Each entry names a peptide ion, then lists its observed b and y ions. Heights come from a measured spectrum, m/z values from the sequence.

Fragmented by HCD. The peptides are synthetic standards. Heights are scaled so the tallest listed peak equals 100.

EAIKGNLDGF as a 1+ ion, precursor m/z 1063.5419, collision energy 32
201.087   45 <b_2+>
314.171   23 <b_3+>
499.287   27 <b_5+>
613.330   35 <b_6+>
726.414   26 <b_7+>
750.378   100 <y_7+>
841.441   31 <b_8+>
863.462   23 <y_8+>
898.463   7 <b_9+>

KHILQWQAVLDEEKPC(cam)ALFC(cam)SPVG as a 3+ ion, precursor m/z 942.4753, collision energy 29
175.108   9 <y_2+>
266.161   6 <b_2+>
272.160   100 <y_3+>
359.193   28 <y_4+>
379.245   9 <b_3+>
467.767   5 <b_7++>
492.329   6 <b_4+>
503.285   12 <b_8++>
519.223   7 <y_5+>
552.819   20 <b_9++>
609.361   7 <b_10++>
620.388   10 <b_5+>
666.292   3 <y_6+>
666.875   5 <b_11++>
731.396   3 <b_12++>
795.917   6 <b_13++>
806.467   11 <b_6+>
908.491   3 <b_15++>
934.526   10 <b_7+>
988.507   3 <b_16++>
1005.563   12 <b_8+>
1024.025   14 <b_17++>
1080.567   34 <b_18++>
1104.631   17 <b_9+>
1107.496   3 <y_10+>
1154.101   20 <b_19++>
1217.715   7 <b_10+>
1234.117   10 <b_20++>
1277.633   15 <b_21++>
1332.742   4 <b_11+>

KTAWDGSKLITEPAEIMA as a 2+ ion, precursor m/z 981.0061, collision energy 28
221.095   14 <y_2+>
230.150   2 <b_2+>
301.187   3 <b_3+>
334.180   6 <y_3+>
463.222   2 <y_4+>
487.266   4 <b_4+>
602.293   18 <b_5+>
631.312   33 <y_6+>
651.852   2 <y_12++>
659.315   2 <b_6+>
665.854   10 <b_12++>
714.380   5 <b_13++>
746.347   6 <b_7+>
749.899   16 <b_14++>
760.355   5 <y_7+>
814.420   100 <b_15++>
861.402   4 <y_8+>
870.962   84 <b_16++>
874.442   8 <b_8+>
936.482   30 <b_17++>
974.486   2 <y_9+>
987.526   8 <b_9+>
1100.610   21 <b_10+>
1201.658   6 <b_11+>
1330.700   25 <b_12+>
1359.719   2 <y_13+>
1498.790   2 <b_14+>